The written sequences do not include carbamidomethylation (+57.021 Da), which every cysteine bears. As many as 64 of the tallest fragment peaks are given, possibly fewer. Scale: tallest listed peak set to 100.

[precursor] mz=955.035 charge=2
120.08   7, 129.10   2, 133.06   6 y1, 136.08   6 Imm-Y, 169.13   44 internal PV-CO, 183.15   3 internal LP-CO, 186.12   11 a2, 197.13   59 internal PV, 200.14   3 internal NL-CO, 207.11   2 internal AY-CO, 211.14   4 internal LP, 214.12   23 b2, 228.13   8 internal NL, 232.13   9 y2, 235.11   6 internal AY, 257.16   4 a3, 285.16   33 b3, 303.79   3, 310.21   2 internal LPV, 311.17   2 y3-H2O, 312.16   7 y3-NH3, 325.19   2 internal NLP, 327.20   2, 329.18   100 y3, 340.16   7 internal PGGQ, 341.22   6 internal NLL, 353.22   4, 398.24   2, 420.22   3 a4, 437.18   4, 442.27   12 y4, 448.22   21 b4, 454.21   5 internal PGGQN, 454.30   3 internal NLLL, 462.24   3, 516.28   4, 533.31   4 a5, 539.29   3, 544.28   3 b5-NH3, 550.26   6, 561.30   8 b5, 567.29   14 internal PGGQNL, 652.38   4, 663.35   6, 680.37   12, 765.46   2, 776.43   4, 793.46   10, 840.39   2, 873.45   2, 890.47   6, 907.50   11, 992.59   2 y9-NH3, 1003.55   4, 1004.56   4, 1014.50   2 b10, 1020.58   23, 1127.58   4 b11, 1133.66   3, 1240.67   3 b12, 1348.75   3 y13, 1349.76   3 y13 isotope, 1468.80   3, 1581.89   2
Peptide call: NVAYLPGGQNLLLNLPVN, probability 0.99
Mods: none
Chemical formula: C87H141N23O25
Monoisotopic mass: 1908.0469 Da
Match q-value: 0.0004
Specificity: one end was not made by the enzyme
Residues whose order the peaks leave open: N1-V2, P6-N10, L13-N14

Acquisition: The sample was obtained from Actinia fragacea. Recorded for this sample: extract: SDT buffer protein extract, trypsin digest. Protease used: trypsin. These are HCD spectra acquired on Q Exactive HF.